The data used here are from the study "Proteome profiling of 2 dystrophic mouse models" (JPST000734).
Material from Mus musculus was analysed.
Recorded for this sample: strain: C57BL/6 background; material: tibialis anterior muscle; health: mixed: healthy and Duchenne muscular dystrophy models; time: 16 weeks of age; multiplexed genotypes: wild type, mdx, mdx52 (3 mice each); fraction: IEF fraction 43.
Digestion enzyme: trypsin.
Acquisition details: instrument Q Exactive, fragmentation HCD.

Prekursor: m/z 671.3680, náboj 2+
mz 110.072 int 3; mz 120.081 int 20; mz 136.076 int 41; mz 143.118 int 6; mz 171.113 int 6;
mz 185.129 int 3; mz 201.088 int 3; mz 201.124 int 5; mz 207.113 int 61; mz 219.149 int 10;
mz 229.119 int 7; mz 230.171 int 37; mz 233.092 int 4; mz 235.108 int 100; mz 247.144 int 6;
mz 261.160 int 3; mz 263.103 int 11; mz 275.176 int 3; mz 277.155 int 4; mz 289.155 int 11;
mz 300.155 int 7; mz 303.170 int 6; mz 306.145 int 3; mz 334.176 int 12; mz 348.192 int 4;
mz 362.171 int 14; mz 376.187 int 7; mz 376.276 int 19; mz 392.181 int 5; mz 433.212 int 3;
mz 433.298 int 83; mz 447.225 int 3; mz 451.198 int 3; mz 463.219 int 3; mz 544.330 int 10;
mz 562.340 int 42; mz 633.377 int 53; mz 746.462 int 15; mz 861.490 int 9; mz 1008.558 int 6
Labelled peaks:
  376.276 y1
  433.298 y2
  562.340 y3
  633.377 y4
  746.462 y5
  861.490 y6
  1008.558 y7
  235.108 b2
  334.176 b3
  544.330 y3-H2O
  207.113 a2
  143.118 int. AV-CO
  171.113 int. AV
  185.129 int. LA
  201.088 int. AE
  201.124 int. DL-CO
  219.149 int. VF-CO
  229.119 int. DL
  247.144 int. VF
  263.103 int. FD
  300.155 int. DLA
  362.171 int. VFD
  376.187 int. FDL
  433.212 int. AVFD
  447.225 int. FDLA
  120.081 imm(F)
  136.076 imm(Y)
  230.171 intact tag
Putative IDs:
1) YAVFDLAEGK[+229.1629] (0.99)
Theoretical neutral mass: 1340.7179 Da
Precursor error: +2.6 ppm
Bonds covered: 8 of 9
From protein: Myomesin 2 (Myom2, Q14BI5)
Protein positions: 570-579
Observed mass: 1340.721 Da
Order not shown by the fragments: Y1-A2